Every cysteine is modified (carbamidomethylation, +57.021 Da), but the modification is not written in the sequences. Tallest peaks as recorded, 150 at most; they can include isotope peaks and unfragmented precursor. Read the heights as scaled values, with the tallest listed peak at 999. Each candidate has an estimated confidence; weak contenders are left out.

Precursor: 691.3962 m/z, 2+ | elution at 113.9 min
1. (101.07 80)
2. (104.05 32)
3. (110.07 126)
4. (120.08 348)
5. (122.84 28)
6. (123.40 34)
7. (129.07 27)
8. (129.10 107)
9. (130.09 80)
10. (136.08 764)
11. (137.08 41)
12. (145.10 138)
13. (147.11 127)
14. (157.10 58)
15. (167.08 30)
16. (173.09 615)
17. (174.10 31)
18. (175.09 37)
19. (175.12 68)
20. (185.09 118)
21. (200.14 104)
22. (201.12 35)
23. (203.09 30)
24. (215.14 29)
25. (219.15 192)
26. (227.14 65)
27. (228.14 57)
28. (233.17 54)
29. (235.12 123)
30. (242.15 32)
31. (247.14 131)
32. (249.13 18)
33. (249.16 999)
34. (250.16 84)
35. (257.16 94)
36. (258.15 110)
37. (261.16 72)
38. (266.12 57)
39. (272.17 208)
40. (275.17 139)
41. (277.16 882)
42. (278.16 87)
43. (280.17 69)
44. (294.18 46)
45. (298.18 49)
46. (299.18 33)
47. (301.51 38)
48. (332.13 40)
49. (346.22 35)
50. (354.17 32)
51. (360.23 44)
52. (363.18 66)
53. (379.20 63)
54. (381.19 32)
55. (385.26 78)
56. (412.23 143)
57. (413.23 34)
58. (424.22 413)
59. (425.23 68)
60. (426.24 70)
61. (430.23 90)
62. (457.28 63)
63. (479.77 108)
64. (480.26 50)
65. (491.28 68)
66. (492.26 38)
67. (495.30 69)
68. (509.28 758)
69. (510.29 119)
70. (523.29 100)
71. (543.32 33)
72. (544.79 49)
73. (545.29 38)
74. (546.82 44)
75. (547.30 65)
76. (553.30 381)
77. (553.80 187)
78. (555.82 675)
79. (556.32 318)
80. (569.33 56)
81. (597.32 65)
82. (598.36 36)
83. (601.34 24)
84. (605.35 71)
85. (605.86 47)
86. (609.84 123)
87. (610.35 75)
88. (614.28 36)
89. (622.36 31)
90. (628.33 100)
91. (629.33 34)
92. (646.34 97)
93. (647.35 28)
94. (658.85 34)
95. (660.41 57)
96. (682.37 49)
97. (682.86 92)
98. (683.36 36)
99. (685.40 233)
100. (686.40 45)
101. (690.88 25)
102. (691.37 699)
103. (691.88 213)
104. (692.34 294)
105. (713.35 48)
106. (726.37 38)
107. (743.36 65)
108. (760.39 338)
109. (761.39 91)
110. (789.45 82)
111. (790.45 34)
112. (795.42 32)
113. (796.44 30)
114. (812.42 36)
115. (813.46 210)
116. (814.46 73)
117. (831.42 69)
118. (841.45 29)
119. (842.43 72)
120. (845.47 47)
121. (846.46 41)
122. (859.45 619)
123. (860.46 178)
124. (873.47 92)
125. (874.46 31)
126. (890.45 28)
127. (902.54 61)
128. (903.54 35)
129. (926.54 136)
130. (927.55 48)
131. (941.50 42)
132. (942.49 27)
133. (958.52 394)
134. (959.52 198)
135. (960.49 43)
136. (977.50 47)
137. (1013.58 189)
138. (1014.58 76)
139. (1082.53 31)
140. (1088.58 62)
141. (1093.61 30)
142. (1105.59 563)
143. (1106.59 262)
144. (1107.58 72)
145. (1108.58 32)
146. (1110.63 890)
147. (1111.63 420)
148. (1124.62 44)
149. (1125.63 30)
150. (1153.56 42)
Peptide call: TAVPSLQSNVLPR
Confidence in the match: 99%
Close rivals: none found
Chemical formula: C60H104N18O19
Theoretical neutral mass: 1380.7725 Da
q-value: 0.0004
Order not fixed by the main ion series: T1-A2, N9-V10
Marked peaks:
1110.63  b11
555.82  y10(2+)
173.09  b2
1111.63  b11 M+1
556.32  y10(2+) M+1
685.40  y6
813.46  y7
272.17  y2
1013.58  y9
145.10  a2
926.54  y8
101.07  imm(Q)
385.26  y3
1014.58  y9 M+1
814.46  y7 M+1
605.35  y11(2+)
426.24  internal PSLQ
280.17  internal PSL-H2O
175.12  y1
547.30  y10-NH3(2+)
569.33  b6
298.18  internal PSL
927.55  y8 M+1
605.86  y11(2+) M+1
686.40  y6 M+1
546.82  y10-H2O(2+)
598.36  y5
174.10  b2 M+1
796.44  y7-NH3

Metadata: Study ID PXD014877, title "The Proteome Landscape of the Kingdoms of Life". The sample: organism: Gallus gallus; fraction: high-pH fraction 7. Proteins were digested with trypsin. Spectra from Q Exactive, fragmentation method HCD.